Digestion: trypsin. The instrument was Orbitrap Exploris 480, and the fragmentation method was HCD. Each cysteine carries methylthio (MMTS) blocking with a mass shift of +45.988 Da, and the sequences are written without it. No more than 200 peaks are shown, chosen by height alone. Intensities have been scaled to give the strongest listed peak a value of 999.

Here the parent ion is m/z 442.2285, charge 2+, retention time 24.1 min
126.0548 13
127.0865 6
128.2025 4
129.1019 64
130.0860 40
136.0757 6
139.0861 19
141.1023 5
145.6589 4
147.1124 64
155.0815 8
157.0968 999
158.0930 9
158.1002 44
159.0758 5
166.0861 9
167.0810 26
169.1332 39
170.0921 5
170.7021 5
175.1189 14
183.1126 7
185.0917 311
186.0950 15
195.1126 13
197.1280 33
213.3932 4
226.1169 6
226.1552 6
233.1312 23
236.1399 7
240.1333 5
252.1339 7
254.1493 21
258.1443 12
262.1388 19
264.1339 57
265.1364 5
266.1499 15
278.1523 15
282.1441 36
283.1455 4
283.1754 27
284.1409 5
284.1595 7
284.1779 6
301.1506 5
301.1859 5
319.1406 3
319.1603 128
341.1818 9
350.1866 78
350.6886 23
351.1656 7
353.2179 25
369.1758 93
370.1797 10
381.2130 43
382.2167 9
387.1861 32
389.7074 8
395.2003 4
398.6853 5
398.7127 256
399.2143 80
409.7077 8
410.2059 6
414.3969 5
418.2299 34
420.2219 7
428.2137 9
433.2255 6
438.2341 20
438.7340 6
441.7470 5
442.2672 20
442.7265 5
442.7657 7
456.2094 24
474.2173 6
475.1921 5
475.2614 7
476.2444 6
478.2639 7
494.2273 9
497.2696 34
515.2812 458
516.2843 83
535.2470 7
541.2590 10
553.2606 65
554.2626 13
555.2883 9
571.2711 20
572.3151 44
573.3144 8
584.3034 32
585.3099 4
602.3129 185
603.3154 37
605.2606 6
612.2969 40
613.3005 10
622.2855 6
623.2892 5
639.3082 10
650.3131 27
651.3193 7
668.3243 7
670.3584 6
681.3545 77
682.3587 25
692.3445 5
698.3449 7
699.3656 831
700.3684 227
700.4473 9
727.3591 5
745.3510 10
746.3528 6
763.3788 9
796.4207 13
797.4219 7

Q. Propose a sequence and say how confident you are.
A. SPPSPVGDK, 99%

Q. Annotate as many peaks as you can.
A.
157.10	a2
699.37	y7
515.28	y5
185.09	b2
398.71	y8++
700.37	y7 iso1
602.31	y6
319.16	y3
369.18	b4
516.28	y5 iso1
399.21	y8++ iso1
350.19	y7++
681.35	y7-H2O
553.26	int. PSPVGD
129.10	y1-H2O
147.11	y1
264.13	b3-H2O
158.10	a2 iso1
381.21	int. PSPV
130.09	y1-NH3
169.13	int. PV-CO
603.32	y6 iso1
282.14	b3
497.27	y5-H2O
418.23	y4
197.13	int. PV
584.30	y6-H2O
167.08	b2-H2O
682.36	y7-H2O iso1
350.69	y7++ iso1
254.15	a3
438.23	int. PSPVG
262.14	y2
186.10	b2 iso1
266.15	int. SPV-H2O
554.26	int. PSPVGD iso1
796.42	y8
195.11	int. PP
258.14	y5++
370.18	b4 iso1
382.22	int. PSPV iso1
341.18	y7-H2O++
389.71	y8-H2O++
478.26	int. PPSPV
284.16	int. SPV
797.42	y8 iso1
351.17	b4-H2O
433.23	precursor-H2O++
301.15	y3-H2O
265.14	b3-H2O iso1
585.31	y6-H2O iso1
283.15	b3 iso1